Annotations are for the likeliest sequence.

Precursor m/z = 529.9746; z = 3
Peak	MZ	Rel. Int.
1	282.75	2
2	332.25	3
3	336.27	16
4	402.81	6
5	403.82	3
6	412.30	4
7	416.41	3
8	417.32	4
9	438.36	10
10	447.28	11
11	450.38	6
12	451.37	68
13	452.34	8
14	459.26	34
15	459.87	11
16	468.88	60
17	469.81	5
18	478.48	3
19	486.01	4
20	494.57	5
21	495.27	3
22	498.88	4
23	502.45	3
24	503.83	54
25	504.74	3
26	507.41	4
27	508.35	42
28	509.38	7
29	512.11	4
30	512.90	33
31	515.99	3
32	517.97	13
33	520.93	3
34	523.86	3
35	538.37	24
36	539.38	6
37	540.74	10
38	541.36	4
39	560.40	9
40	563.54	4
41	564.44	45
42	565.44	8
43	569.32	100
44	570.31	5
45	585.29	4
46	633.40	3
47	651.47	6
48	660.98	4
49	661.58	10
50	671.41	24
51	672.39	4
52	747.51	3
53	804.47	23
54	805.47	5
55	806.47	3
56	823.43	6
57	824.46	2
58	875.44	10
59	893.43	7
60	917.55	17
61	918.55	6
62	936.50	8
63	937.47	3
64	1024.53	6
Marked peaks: 569.32 -> b7 2+; 451.37 -> y1; 468.88 -> y5 2+; 564.44 -> y2; 447.28 -> b5 2+; 875.44 -> b5-H2O; 438.36 -> b5-H2O 2+; 560.40 -> b7-H2O 2+; 936.50 -> y5; 452.34 -> y1 iso1; 893.43 -> b5; 1024.53 -> b6; 937.47 -> y5 iso1
Match: [TMTpro]-EMSQLMLK[TMTpro], 0.45 or [TMTpro]-EMSLQMLK[TMTpro], 0.30 or [TMTpro]-MC[Carbamidomethyl]VEISLK[TMTpro], 0.10
Measured neutral mass: 1586.902 Da

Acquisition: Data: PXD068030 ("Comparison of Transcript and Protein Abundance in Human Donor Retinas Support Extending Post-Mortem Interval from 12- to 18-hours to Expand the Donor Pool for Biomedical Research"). The analysed material came from Homo sapiens. The sample: material: retina (macular punch inferior to fovea); mixed in multiplex: post-mortem interval 12 h and 18 h, 7 donors; fraction: high pH fraction 32% acetonitrile. Protein digestion was performed with trypsin. How were the spectra acquired? On Orbitrap Eclipse, using CID. Fragment masses are of low resolution, good to about 0.5 m/z.